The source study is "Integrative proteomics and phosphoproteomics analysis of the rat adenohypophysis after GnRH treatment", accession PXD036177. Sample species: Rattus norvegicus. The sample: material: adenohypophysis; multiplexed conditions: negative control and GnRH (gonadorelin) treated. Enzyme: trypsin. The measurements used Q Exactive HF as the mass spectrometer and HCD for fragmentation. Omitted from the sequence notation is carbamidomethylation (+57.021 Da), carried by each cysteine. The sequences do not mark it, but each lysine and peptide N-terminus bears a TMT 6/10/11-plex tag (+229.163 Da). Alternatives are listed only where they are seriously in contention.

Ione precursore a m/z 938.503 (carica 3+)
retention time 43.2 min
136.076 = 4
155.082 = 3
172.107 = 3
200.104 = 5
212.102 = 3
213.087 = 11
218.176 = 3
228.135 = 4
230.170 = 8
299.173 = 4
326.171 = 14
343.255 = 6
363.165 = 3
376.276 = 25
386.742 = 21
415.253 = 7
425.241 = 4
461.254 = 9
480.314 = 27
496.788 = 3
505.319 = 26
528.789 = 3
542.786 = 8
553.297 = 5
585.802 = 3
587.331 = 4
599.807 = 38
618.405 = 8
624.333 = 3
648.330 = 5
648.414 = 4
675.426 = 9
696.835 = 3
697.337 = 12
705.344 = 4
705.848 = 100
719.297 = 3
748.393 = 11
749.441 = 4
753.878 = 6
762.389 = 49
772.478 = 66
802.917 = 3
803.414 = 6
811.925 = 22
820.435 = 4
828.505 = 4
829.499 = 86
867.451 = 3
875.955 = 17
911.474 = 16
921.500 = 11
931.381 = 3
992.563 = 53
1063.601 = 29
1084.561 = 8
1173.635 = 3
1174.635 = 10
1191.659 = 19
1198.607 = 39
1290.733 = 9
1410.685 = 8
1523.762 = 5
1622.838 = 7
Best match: IHPATGDYNPDLVQAYGPGLEK
P(correct): 0.99
Formula: C122[13C]8H199N29[15N]2O38
Calculated monoisotopic mass: 2812.4801 Da
Backbone bonds with an ion: 17 of 21
Taxon: Rattus norvegicus
Neutral mass: 2812.487 Da
Termini: one end was not made by the enzyme
Residues whose order the peaks leave open: P3-D7
Assignments: 705.848 = b11++, 829.499 = y6, 772.478 = y5, 992.563 = y7, 762.389 = b12++, 1198.607 = b9, 599.807 = b9++, 1063.601 = y8, 480.314 = b2, 505.319 = y2, 376.276 = y1, 811.925 = b13++, 386.742 = y5++, 1191.659 = y9, 875.955 = b14++, 911.474 = b15++, 326.171 = int(PDL), 697.337 = b11-NH3++, 921.500 = b7, 213.087 = int(PD), 1174.635 = y9-NH3, 1290.733 = y10, 675.426 = y4, 461.254 = b7++, 542.786 = b8++, 1410.685 = b11, 618.405 = y3, 1084.561 = b8, 230.170 = cleaved tag, 415.253 = y6++, 1622.838 = b13, 753.878 = b12-NH3++, 343.255 = b1, 803.414 = b13-NH3++, 1523.762 = b12, 553.297 = int(PDLVQ), 200.104 = int(QA), 648.330 = b10++, 136.076 = immonium Y, 299.173 = int(VQA), 425.241 = int(PDLV), 587.331 = y9-H2O++, 228.135 = int(VQ), 155.082 = int(GP), 496.788 = y7++, 363.165 = int(QAY), 624.333 = int(PDLVQA), 802.917 = b13-H2O++, 212.102 = int(NP), 172.107 = int(QA-CO)